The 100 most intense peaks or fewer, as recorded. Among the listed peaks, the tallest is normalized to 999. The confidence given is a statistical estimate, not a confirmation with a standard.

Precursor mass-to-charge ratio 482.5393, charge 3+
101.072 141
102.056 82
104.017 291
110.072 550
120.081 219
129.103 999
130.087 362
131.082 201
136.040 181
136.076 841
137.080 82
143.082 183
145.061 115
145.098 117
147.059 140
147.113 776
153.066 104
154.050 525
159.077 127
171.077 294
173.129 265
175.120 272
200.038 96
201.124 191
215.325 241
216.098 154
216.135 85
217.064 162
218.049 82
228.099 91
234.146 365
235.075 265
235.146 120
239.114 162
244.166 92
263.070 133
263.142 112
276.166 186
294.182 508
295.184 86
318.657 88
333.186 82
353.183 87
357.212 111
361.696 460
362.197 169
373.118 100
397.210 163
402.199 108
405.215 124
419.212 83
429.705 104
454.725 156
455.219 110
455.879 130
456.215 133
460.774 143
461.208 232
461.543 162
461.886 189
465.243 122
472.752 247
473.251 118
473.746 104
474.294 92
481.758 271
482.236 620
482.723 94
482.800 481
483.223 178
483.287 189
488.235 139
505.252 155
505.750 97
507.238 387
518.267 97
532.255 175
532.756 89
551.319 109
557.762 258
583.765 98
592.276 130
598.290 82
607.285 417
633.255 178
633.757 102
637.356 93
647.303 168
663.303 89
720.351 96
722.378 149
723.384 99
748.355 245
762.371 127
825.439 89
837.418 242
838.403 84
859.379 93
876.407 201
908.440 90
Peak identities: y1 147.113; y2 294.182; y4 551.319; y4++ 276.166; y5++ 333.186; y6 722.378; y6++ 361.696; y7 837.418; y7++ 419.212; y8 908.440; y8++ 454.725; y9++ 505.252; y10++ 592.276; b2 263.070; y1-H2O 129.103; y1-NH3 130.087; y3-H2O 405.215; y6-NH3++ 353.183; y10-NH3++ 583.765; b3-CH4SO 373.118; a2 235.075; prec-CH4SO+++ 461.208; imm. E 102.056; imm. F 120.081; y2 iso1 295.184; y6++ iso1 362.197; prec-CH4SO+++ iso1 461.543; y9++ iso1 505.750; y6 iso1 723.384
Candidate: M(ox)DC(pam)TADGNKEFK
Probability: 90%
Modifications: oxidation on M1 and propionamide on C3
Molecular formula: C58H92N16O23S2
Backbone bonds with an ion: 9 of 11
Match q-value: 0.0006
Organism: Ectocarpus siliculosus
Order not shown by the fragments: M1-D2, K9-E10

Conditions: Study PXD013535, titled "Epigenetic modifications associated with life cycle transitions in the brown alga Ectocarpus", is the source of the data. Sample organism: Ectocarpus siliculosus. The study surveys histone post-translational modifications in the brown alga Ectocarpus by mass spectrometry of gel-purified histones. It combines this census with ChIP-seq and RNA-seq of sporophyte and gametophyte generations to relate histone marks to generation-biased gene expression. The deposited runs are identification runs. Experimental condition: strain: Ec32; material: histones from isolated nuclei; extract: acid-extracted histones, SDS-PAGE gel band, protease digest. The proteins underwent trypsin digestion. Acquisition details: instrument Q Exactive HF-X, fragmentation HCD.